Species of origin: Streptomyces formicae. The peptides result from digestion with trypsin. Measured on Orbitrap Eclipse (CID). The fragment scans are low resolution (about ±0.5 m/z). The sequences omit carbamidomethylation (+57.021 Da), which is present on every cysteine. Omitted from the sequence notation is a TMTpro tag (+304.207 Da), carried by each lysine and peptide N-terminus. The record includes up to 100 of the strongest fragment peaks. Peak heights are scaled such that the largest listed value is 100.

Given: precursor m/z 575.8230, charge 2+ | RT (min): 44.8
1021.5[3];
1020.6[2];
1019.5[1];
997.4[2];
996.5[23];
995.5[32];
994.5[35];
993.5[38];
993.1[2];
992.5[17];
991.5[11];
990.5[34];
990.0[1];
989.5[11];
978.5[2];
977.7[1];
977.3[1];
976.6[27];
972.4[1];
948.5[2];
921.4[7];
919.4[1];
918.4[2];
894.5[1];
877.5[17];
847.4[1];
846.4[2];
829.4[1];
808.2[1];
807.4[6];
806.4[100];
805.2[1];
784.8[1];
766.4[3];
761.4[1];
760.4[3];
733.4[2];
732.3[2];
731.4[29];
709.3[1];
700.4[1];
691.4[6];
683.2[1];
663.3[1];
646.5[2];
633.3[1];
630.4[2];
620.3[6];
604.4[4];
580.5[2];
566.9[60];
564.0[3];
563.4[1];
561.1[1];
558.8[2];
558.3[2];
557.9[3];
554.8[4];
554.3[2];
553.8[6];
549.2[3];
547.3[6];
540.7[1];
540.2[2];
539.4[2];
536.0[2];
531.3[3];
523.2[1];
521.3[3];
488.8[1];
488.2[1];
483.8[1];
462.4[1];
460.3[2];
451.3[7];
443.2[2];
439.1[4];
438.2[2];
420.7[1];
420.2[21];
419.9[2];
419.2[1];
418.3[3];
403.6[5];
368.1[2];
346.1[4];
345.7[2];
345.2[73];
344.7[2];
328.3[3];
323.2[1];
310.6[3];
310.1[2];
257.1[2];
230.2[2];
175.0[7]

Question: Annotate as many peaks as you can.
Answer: {"y(1)+": 175.0, "y(3)+": 345.2, "y(5)+": 531.3, "y(7)+": 731.4, "b(1)+": 420.2, "b(2)+": 521.3, "b(3)+": 620.3, "b(4)+": 691.4, "b(5)+": 806.4, "b(6)+": 877.5, "b(7)+": 976.6, "y(3)-NH3+": 328.3, "precursor-H2O++": 566.9, "y(7)+ M+1": 732.3, "b(5)+ M+1": 807.4}

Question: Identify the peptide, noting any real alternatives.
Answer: DTVADAVR
Chance of being right: 0.99

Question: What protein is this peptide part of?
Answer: Ribbon-helix-helix protein CopG domain-containing protein (KY5_4210, A0A291QCC7), residues 76 to 83.

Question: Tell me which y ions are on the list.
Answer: y1, y3, y5 and y7.

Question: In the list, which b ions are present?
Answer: b1, b2, b3, b4, b5, b6 and b7.

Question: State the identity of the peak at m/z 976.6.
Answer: m/z 976.6 is assigned as b(7)+, that is, the first 7 residues (DTVADAV), charge 1+.